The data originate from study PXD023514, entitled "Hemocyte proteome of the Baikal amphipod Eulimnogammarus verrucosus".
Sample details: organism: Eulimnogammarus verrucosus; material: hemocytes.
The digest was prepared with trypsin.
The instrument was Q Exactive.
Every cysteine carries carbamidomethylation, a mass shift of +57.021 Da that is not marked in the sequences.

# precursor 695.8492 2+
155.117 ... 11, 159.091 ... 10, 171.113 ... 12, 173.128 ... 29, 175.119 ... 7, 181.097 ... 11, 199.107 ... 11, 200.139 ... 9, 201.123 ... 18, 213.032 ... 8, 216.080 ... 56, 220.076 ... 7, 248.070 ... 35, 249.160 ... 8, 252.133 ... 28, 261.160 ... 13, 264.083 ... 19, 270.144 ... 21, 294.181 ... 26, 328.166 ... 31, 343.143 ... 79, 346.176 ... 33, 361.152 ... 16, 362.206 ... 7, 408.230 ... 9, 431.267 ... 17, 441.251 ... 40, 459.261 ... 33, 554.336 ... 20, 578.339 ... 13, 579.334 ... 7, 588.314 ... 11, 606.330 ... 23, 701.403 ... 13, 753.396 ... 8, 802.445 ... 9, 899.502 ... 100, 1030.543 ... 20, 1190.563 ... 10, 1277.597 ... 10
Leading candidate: ISCMPTFLFFK
Probability correct: 99%
Formula: C67H99N13O15S2; Intensity explained: 74%; Backbone bonds with an ion: 9 of 10; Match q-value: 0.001; Residues whose order the peaks leave open: F10-K11
Peak assignments: PT-CO internal 171.113, a2 173.128, PT-H2O internal 181.097, PT internal 199.107, b2 201.123, SC-CO internal 220.076, SC internal 248.070, FL internal 261.160, y2 294.181, PTF-H2O internal 328.166, b3-H2O 343.143, PTF internal 346.176, b3 361.152, TFL internal 362.206, FLF internal 408.230, y3 441.251, PTFL internal 459.261, y4 554.336, PTFLF internal 606.330, y5 701.403, PTFLFF internal 753.396, y6 802.445, y7 899.502, y8 1030.543, y9 1190.563, y10 1277.597